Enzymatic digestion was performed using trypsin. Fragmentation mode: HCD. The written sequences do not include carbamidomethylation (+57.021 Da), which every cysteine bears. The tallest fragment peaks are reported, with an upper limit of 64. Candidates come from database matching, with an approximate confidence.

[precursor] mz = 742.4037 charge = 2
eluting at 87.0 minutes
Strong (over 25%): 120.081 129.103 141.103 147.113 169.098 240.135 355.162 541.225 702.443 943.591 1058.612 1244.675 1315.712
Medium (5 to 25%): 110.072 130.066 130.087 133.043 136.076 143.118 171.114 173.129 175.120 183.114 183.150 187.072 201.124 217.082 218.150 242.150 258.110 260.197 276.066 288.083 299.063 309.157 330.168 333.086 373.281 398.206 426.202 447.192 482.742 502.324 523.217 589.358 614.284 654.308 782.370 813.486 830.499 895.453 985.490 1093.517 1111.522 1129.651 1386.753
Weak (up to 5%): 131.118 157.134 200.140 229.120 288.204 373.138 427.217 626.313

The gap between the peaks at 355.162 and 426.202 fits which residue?
For a gap of 71.040, the match is alanine (A), with residue mass 71.037.

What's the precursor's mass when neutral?
The neutral mass is 1482.793 Da, from (m/z − 1.00728) × 2.

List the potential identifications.
PAADADLQLSEILK (confident)

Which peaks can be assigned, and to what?
147.11 (y1), 260.20 (y2), 373.28 (y3), 502.32 (y4), 589.36 (y5), 702.44 (y6), 830.50 (y7), 943.59 (y8), 1058.61 (y9), 1129.65 (y10), 1244.68 (y11), 1315.71 (y12), 1386.75 (y13), 169.10 (b2), 240.14 (b3), 355.16 (b4), 426.20 (b5), 541.23 (b6), 654.31 (b7), 782.37 (b8), 895.45 (b9), 1111.52 (b11), 129.10 (y1-H2O), 130.09 (y1-NH3), 523.22 (b6-H2O), 1093.52 (b11-H2O), 141.10 (a2), 398.21 (a5), 626.31 (a7), 173.13 (internal-LS-CO), 183.11 (internal-LS-H2O), 187.07 (internal-AD), 201.12 (internal-LS), 217.08 (internal-SE), 229.12 (internal-DL), 242.15 (internal-LQ), 258.11 (internal-AAD), 330.17 (internal-LSE), 373.14 (internal-ADAD)

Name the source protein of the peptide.
Chromodomain-helicase-DNA-binding protein 1-like (CHD1L, Q86WJ1), residues 506 to 519.